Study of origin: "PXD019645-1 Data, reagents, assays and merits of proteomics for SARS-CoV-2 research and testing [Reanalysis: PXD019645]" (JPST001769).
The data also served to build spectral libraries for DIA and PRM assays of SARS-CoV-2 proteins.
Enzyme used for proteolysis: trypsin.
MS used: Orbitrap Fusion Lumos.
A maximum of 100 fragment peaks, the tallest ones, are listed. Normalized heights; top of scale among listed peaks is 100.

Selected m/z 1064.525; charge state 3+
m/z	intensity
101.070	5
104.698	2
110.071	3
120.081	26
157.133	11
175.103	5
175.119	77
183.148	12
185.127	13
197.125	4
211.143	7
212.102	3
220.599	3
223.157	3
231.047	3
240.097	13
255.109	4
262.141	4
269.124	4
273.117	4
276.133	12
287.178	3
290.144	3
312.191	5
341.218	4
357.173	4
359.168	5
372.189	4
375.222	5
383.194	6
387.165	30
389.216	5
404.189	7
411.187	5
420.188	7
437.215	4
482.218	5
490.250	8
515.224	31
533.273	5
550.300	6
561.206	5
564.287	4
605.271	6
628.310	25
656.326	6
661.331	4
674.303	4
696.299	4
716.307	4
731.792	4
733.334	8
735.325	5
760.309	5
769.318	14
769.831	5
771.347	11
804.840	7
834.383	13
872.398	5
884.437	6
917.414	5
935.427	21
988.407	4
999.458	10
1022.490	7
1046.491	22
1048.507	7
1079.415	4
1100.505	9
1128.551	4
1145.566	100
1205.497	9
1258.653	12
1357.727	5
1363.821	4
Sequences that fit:
1. IAFGQSMDLHYTNNELVIPLTTQDDLDK (very high)
PTMs: none
Calculated mass: 3190.5492 Da
Share of listed intensity explained: 45%
Observed mass: 3190.553 Da
Order not fixed by the main ion series: I1-A2, F3-G4, Q5-H10, Y11-L16, D27-K28
Marked peaks: 262.141 (y2), 375.222 (y3), 490.250 (y4), 605.271 (y5), 733.334 (y6), 834.383 (y7), 935.427 (y8), 1048.507 (y9), 1145.566 (y10), 1258.653 (y11), 1357.727 (y12), 185.127 (b2), 389.216 (b4), 1100.505 (b10), 716.307 (y6-NH3), 917.414 (y8-H2O), 1128.551 (y10-NH3), 564.287 (y10-H2O²⁺), 674.303 (b12-NH3²⁺), 157.133 (a2), 255.109 (internal-GQS-H2O), 273.117 (internal-GQS), 276.133 (internal-AFG), 312.191 (internal-PLT), 357.173 (internal-NEL), 404.189 (internal-AFGQ), 420.188 (internal-FGQS), 656.326 (internal-PLTTQD), 101.070 (Q immonium), 110.071 (H immonium), 120.081 (F immonium)